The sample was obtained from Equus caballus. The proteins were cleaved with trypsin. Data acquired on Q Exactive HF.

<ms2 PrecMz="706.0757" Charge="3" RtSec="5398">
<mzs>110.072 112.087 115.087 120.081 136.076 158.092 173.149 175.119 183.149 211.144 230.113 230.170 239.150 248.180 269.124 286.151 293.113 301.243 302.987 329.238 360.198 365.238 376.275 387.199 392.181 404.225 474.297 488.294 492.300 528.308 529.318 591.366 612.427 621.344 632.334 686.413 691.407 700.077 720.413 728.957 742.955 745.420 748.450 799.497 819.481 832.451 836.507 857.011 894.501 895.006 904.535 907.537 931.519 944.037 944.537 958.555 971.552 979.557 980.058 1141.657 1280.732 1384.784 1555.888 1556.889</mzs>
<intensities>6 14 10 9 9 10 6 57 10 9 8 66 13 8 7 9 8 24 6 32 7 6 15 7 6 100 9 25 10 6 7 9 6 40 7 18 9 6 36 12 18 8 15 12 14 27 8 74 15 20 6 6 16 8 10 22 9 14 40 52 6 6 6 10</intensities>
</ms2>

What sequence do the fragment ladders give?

The 3+ precursor at m/z 706.0757 corresponds to a neutral mass of 2115.205 Da.

The y series goes from the C-terminus, and its starting value is water plus a proton (19.018):
y1 175.119: +156.101 = R
y3 404.225: +229.106 = a gap that fits Q + T (order open)
y5 632.334: +228.109 = a gap that fits D + L/I, or E + V, or M + P (order open)
y6 745.420: +113.086 = L/I
y7 832.451: +87.031 = S
y8 931.519: +99.068 = V
y10 1141.657: +210.138 = a gap that fits L/I + P (order open)
From the final y ion to the full peptide (MH+): 974.56 = a stretch that the mass alone does not identify

Take a proton (1.007) as the start and read the b series from the N-terminus:
b1 329.238: +328.231 = V with the terminal +229.16
b2 492.300: +163.062 = Y
b3 621.344: +129.044 = E
b4 720.413: +99.069 = V
b5 819.481: +99.068 = V

Joining the ladders at b 819.481 and y 1141.657: 156.08 = R

That gives (tmt)-VYEVVR(210.138 Da)VSL(228.109 Da)(229.106 Da)R; these steps do not settle the rest. L stands for leucine or isoleucine, which have the same mass.

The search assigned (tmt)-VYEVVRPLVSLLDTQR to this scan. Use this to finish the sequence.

210.138 = PL (calculated 210.137)
228.109 = LD (calculated 228.111)
229.106 = TQ (calculated 229.106)
Whole peptide: calculated 2115.225 Da, measured 2115.205.

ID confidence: 99%
Fragment annotation:
- immonium R-NH3, 112.09
- immonium Y, 136.08
- y1-NH3, 158.09
- y1, 175.12
- internal PL-CO, 183.15
- internal PL, 211.14
- internal TQ, 230.11
- intact tag, 230.17
- y2-NH3, 286.15
- internal YE, 293.11
- a1, 301.24
- b1, 329.24
- y3-NH3, 387.20
- internal YEV, 392.18
- y3, 404.23
- b6++, 488.29
- b2, 492.30
- b7-NH3++, 528.31
- b3, 621.34
- y5, 632.33
- b10++, 686.41
- prec-H2O+++, 700.08
- b4, 720.41
- b11++, 742.96
- y6, 745.42
- y13++, 748.45
- b12++, 799.50
- b5, 819.48
- y7, 832.45
- b13++, 857.01
- y15++, 894.50
- y15++ isotope, 895.01
- b14++, 907.54
- y8, 931.52
- b6-NH3, 958.56
- y10, 1141.66
- y11-NH3, 1280.73